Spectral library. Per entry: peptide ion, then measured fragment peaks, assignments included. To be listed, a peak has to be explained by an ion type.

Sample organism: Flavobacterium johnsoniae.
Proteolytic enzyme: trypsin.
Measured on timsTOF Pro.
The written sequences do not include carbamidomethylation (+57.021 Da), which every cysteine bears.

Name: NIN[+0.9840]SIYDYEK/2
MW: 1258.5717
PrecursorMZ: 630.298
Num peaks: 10
200.140 4 a2
276.156 2 y2
413.171 4 b4-NH3
439.217 3 y3
554.252 9 y4
573.273 2 y9²⁺
717.309 20 y5
803.359 2 b7-H2O
917.426 20 y7
1032.451 100 y8
Confidence: 99%

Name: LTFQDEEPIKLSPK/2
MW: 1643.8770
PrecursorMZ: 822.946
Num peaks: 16
362.210 2 b3
391.163 2 internal FQD
444.280 5 y4
492.211 1 internal TFQD
588.264 2 b5-NH3
782.500 3 y7
911.563 3 y8
1022.582 1 y9-H2O
1155.631 6 y10
1265.656 2 y11-H2O
1296.697 1 b11-H2O
1401.724 1 b12
1412.748 1 y12-H2O
1430.757 16 y12
1531.778 4 y13
1644.886 100 p
Confidence: 99%